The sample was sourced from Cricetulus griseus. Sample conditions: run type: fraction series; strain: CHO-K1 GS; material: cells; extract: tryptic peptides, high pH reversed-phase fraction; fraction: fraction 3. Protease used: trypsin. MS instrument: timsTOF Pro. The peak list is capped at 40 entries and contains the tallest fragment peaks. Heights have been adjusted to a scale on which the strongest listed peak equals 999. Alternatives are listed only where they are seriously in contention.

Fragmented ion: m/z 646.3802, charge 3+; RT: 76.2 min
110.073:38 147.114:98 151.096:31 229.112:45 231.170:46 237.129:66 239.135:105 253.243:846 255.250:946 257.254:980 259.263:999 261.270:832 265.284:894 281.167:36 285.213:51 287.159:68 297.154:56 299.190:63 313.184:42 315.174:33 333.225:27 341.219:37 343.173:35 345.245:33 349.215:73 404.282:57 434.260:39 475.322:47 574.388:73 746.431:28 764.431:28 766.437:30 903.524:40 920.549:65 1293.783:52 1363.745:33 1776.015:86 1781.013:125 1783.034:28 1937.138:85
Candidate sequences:
1. [+304.2071]-VAVLNSEPSK[+304.2071]ER	90%
Elemental formula: C72[13C]14H147N19[15N]4O26
Matched intensity: 5%
Order taken from the database: L4-E7, P8-R12
Labelled peaks:
920.549,y5
1363.745,y9
404.282,b1
475.322,b2
574.388,b3
903.524,y5-NH3
1937.138,prec